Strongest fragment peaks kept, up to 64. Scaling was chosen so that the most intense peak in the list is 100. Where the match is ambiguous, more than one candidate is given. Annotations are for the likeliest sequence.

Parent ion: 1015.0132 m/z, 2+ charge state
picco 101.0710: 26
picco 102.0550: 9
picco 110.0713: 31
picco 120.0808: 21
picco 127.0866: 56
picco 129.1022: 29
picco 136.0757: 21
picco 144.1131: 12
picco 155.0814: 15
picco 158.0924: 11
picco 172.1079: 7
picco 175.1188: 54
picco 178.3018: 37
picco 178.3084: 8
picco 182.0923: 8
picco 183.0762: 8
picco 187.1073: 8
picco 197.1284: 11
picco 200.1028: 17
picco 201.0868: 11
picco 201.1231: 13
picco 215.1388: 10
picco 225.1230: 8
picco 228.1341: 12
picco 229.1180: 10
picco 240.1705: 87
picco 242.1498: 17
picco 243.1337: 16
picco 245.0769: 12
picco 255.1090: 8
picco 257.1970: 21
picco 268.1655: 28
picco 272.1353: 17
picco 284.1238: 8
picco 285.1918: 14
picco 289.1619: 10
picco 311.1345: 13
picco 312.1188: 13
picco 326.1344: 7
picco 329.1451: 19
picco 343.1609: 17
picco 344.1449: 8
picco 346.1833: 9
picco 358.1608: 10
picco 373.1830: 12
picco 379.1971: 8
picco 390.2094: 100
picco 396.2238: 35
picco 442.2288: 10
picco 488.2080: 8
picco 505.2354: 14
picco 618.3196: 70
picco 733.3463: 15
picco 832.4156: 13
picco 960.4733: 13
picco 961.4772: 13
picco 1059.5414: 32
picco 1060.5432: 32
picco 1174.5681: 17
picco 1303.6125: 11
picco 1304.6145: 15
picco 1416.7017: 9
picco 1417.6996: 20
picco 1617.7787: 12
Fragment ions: y1 +R (175.12), y2 +N (289.16), y3 +T (390.21), y4 +D (505.24), y5 +I (618.32), y6 +D (733.35), y7 +V (832.42), y8 +Q (960.47), y9 +V (1059.54), y10 +D (1174.57), y11 +E (1303.61), y12 +L (1416.70), b1 +(carb)-K (172.11), b2 +L (285.19), y1-17 (158.09), y2-17 (272.14), y3-17 (373.18), y4-17 (488.21), b2-17 (268.17), b3-17 (396.22), a1 (144.11), a2 (257.20), internal AE-18 (183.08), internal QA (200.10), internal AE (201.09), internal DI-28 (201.12), internal EL-28 (215.14), internal EL-18 (225.12), internal VQ (228.13), internal DI (229.12), internal LQ (242.15), internal EL (243.13), internal ED (245.08), internal QAE-18 (311.13), internal EDV-18 (326.13), internal QAE (329.15), internal DVQ (343.16), internal EDV (344.14), internal LED (358.16), internal LQAE (442.23), immonium Q (101.07), immonium E (102.06), y8 isotope (961.48), y9 isotope (1060.54), y11 isotope (1304.61)
Match: (carb)-KLQAELEDVQVDIDTNR [90%]
Mods: carbamylation on the N-terminus | Calculated monoisotopic mass: 2028.0124 Da | Precursor error: -0.3 ppm | Intensity explained: 67% | Bonds covered: 14 of 16 | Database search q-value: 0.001 | Protein: Myosin motor domain-containing protein (O3P69_018921, A0AAW0SHC1) | Taxon: Scylla paramamosain | Precursor neutral mass: 2028.012 Da

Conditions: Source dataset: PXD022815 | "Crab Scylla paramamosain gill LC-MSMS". Sample: Scylla paramamosain. Proteolysis: trypsin. Acquired on Orbitrap Fusion Lumos with HCD.